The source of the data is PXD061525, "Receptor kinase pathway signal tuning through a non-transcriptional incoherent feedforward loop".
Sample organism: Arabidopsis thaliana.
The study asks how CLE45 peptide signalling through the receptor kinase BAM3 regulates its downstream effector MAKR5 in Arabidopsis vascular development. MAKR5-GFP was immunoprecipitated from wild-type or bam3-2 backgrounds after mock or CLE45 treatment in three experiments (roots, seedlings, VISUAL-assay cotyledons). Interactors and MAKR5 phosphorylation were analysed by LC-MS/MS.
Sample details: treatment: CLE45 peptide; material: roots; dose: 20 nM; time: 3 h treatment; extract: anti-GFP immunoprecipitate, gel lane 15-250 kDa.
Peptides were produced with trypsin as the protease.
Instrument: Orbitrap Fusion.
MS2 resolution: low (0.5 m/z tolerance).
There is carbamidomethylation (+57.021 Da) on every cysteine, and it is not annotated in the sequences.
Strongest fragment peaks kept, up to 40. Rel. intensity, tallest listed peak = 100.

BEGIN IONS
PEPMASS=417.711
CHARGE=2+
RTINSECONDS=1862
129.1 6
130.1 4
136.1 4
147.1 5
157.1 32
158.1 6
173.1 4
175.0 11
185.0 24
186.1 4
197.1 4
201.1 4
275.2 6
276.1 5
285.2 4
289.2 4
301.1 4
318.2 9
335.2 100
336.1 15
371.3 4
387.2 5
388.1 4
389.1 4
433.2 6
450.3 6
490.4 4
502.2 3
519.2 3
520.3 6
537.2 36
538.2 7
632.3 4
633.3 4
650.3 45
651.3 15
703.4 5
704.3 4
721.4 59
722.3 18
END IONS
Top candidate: IALSDCR (prob. 99%)
Modified residues: only the fixed ones; Monoisotopic mass: 833.4065 Da; Matched intensity: 77%; Backbone bonds with an ion: 6 of 6; Neutral mass: 833.407 Da; Stretches of unproven order: none
Matched peaks: y(1) 175.0, y(2) 335.2, y(3) 450.3, y(4) 537.2, y(5) 650.3, y(6) 721.4, b(2) 185.0, y(2)-NH3 318.2, y(3)-NH3 433.2, y(4)-H2O 519.2, y(5)-NH3 633.3, y(6)-H2O 703.4, a(2) 157.1, y(4) isotope 538.2, y(5) isotope 651.3, y(6) isotope 722.3